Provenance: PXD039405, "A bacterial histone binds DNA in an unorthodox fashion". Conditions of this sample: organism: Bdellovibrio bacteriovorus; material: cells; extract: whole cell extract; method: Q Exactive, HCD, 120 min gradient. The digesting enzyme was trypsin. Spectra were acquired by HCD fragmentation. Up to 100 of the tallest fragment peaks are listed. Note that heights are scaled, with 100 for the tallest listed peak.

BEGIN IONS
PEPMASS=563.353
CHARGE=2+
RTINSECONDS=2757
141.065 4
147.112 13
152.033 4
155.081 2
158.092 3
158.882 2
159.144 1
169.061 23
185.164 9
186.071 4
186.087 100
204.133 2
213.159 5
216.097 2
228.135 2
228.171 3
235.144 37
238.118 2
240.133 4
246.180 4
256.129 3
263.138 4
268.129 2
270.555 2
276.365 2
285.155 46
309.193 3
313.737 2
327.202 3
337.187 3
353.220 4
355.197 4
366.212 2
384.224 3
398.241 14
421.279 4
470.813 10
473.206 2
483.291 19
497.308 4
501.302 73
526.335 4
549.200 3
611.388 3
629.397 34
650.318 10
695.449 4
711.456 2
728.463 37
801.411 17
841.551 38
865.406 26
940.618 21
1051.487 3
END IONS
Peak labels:
147.112  y1 +K
246.180  y2 +V
501.302  y5 +PGT
629.397  y6 +K
728.463  y7 +V
841.551  y8 +L
421.279  y8++
940.618  y9 +V
470.813  y9++
186.087  b2 +GQ
285.155  b3 +V
398.241  b4 +L
497.308  b5 +V
228.171  y2-H2O
483.291  y5-H2O
611.388  y6-H2O
526.335  y10-NH3++
169.061  b2-NH3
268.129  b3-NH3
353.220  b7-NH3++
158.092  a2
155.081  int(PG)
185.164  int(VL-CO)
213.159  int(VL)
228.135  int(QV)
238.118  int(PGT-H2O)
256.129  int(PGT)
355.197  int(PGTV)
384.224  int(KPGT)
Plausible peptides:
1. GQVLVKPGTVK (prob. 99%)
Modifications: none
Chemical formula: C51H92N14O14
Matched intensity: 77%
Protein match: Elongation factor Tu (tuf, Q6MJ00)
Residues: 292-302
Species: Bdellovibrio bacteriovorus
Order not shown by the fragments: G1-Q2, P7-T9